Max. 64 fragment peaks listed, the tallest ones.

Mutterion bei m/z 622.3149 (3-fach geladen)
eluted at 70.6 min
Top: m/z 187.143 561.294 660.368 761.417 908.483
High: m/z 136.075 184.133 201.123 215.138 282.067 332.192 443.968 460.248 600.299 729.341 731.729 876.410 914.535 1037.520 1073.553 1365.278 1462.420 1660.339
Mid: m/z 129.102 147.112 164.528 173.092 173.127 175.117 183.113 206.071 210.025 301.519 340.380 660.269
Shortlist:
1. TLAEGQEVEFTVTQGQK, 0.99
Bond coverage: 11 of 16
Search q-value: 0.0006
Neutral mass: 1863.923 Da
Annotated peaks: [(129.102, "y1-18"), (147.112, "y1"), (173.127, "int(TV-28)"), (183.113, "int(TV-18)"), (187.143, "a2"), (201.123, "int(TV)"), (215.138, "b2"), (332.192, "y3"), (460.248, "y4"), (561.294, "y5"), (600.299, "b6"), (660.368, "y6"), (729.341, "b7"), (761.417, "y7"), (908.483, "y8"), (1037.520, "y9")]

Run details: Conditions of this sample: organism: bacterioplankton community (unclassified bacteria); material: seawater, 0.2-3 µm filter fraction (free-living bacteria); setting: coastal North Sea, 1 m depth, spring phytoplankton bloom; time: sampling day 7; time of day: 9 pm (late); fraction: gel slice 20. The digestion used trypsin. Instrument: Q Exactive; fragmentation: HCD.